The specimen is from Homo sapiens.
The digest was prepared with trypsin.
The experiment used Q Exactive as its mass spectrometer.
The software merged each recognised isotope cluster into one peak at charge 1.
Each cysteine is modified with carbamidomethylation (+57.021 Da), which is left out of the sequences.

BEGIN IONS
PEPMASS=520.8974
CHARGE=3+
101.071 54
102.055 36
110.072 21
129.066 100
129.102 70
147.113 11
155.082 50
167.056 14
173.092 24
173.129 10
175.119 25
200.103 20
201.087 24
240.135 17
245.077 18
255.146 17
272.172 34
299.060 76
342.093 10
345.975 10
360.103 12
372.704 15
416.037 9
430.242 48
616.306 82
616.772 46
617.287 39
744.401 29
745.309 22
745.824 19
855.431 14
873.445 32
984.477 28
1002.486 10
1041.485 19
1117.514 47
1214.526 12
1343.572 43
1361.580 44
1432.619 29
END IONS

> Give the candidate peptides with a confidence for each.
AGAEDDEEKGEGTPR, 99%

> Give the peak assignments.
101.071 (a2), 102.055 (immonium E), 129.066 (b2), 173.092 (int(AE-CO)), 175.119 (y1), 200.103 (b3), 201.087 (int(AE)), 245.077 (int(ED)), 255.146 (y2-NH3), 272.172 (y2), 342.093 (int(EDD-H2O)), 360.103 (int(EDD)), 372.704 (y7^2+), 430.242 (y4), 616.306 (y6), 616.772 (y11^2+), 744.401 (y7), 855.431 (y8-H2O), 873.445 (y8), 984.477 (y9-H2O), 1002.486 (y9), 1117.514 (y10), 1214.526 (y11-H2O), 1343.572 (y12-H2O), 1361.580 (y12), 1432.619 (y13)

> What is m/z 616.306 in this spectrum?
m/z 616.306 represents y6, namely the last 6 residues (GEGTPR), charge 1+.